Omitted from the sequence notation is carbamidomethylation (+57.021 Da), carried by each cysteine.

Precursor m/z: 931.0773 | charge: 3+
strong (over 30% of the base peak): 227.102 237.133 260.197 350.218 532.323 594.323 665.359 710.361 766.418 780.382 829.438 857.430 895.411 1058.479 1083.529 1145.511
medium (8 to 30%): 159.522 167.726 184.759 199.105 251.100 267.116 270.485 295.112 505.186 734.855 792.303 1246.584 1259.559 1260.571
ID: VHLSICFPEYDGNNSYDDAGNYIK
Certainty: 99%
PTMs: only the fixed ones
Chemical formula: C123H175N31O42S
Calculated monoisotopic mass: 2790.2232 Da
Explained intensity: 80%
Bonds covered: 14 of 23
Species: Homo sapiens
Measured neutral mass: 2790.210 Da
What each peak is:
260.197 y(2)
594.323 y(5)
665.359 y(6)
780.382 y(7)
895.411 y(8)
1058.479 y(9)
1145.511 y(10)
1259.559 y(11)
237.133 b(2)
350.218 b(3)
710.361 b(6)
857.430 b(7)
1083.529 b(9)
1246.584 b(10)
532.323 b(5)-H2O
829.438 a(7)
227.102 internal-PE
251.100 internal-SY
1260.571 y(11) iso1

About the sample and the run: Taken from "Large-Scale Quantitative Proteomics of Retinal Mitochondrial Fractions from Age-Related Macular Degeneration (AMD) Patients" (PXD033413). Species sampled: Homo sapiens. Conditions of this sample: material: retinal pigment epithelium, organelle-enriched fraction; clinical group: early AMD (Minnesota Grading System stage 2). The enzyme used for digestion was trypsin. The mass spectrometer used for acquisition was Orbitrap Fusion Lumos.